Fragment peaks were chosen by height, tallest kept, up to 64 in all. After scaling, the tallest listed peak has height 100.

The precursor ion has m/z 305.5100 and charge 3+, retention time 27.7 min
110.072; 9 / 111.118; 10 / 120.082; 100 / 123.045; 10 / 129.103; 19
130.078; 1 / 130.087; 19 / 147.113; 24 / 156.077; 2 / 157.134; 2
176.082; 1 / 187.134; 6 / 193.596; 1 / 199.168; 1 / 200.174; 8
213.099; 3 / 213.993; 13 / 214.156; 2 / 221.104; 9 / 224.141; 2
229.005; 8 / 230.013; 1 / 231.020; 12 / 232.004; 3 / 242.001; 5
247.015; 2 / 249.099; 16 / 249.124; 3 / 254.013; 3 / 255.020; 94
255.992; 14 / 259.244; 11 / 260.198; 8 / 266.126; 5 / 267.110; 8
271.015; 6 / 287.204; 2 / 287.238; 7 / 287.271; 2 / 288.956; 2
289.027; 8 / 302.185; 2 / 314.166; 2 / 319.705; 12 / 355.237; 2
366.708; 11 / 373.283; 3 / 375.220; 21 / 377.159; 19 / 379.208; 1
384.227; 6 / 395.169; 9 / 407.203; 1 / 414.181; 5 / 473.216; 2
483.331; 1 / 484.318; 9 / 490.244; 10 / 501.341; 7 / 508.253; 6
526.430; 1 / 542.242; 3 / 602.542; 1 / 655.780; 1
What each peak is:
ion	m/z
y1	147.11
y2	260.20
y3	373.28
y4	501.34
y5²⁺	319.71
y6²⁺	384.23
b3	414.18
b4	542.24
y1-H2O	129.10
y1-NH3	130.09
y4-H2O	483.33
y4-NH3	484.32
y6-H2O²⁺	375.22
a2	249.12
internal QLI	355.24
internal EHQ-H2O	377.16
internal HQL	379.21
internal EHQ	395.17
internal EHQL	508.25
imm H	110.07
imm F	120.08
Best candidate: FEHQLIK
Match probability: 99%
Modifications: none
Elemental formula: C43H67N11O11
Theoretical neutral mass: 913.5022 Da
Error: +6.6 ppm
Intensity explained: 48%
Protein match: General transcription factor 3C polypeptide 4 (GTF3C4, Q9UKN8)
Location: 461-467
Measured neutral mass: 913.508 Da
Order not shown by the fragments: none

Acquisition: The specimen is from Homo sapiens. Proteolytic enzyme: trypsin. Fragmentation by HCD.